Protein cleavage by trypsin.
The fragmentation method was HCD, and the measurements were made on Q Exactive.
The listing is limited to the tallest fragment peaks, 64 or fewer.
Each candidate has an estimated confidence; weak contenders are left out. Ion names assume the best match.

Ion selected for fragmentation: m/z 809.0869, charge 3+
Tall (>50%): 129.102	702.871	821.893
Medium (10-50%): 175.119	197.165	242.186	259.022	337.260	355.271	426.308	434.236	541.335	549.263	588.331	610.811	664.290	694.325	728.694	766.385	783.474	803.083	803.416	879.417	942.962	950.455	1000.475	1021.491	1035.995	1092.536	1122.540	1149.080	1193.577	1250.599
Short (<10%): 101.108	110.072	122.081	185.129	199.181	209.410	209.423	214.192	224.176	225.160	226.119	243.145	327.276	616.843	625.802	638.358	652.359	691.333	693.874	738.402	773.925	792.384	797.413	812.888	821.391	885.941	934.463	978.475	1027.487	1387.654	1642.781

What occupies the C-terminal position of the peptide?
That is arginine (R).

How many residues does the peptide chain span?
A total of 24 residues.

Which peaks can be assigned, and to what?
a1 = 101.108, imm H = 110.072, y1 = 175.119, IA internal = 185.129, a2 = 214.192, b2-18 = 224.176, b2-17 = 225.160, b2 = 242.186, NK internal = 243.145, a3 = 327.276, b3-18 = 337.260, b3 = 355.271, b4 = 426.308, y4 = 434.236, b5 = 541.335, y5 = 549.263, b11^2 = 588.331, b12^2 = 616.843, y13^2 = 625.802, b13^2 = 652.359, y6 = 664.290, b14-18^2 = 693.874, y14^2 = 694.325, y22^3 = 728.694, b15^2 = 738.402, y23^3 = 766.385, b16^2 = 773.925, b7 = 783.474, y7 = 792.384, p-18^3 = 803.083, p-17^3 = 803.416, y17-18^2 = 812.888, y17^2 = 821.893, y8 = 879.417, y18^2 = 885.941, y19^2 = 942.962, y9 = 950.455, y20^2 = 1000.475, y10 = 1021.491, y21-17^2 = 1027.487, y21^2 = 1035.995, y22^2 = 1092.536, y11 = 1122.540, y23^2 = 1149.080, y12 = 1193.577, y13 = 1250.599, y14 = 1387.654, y17 = 1642.781

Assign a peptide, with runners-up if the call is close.
KLIADNKPSAHGATAASKDDATSR
Match probability: 0.99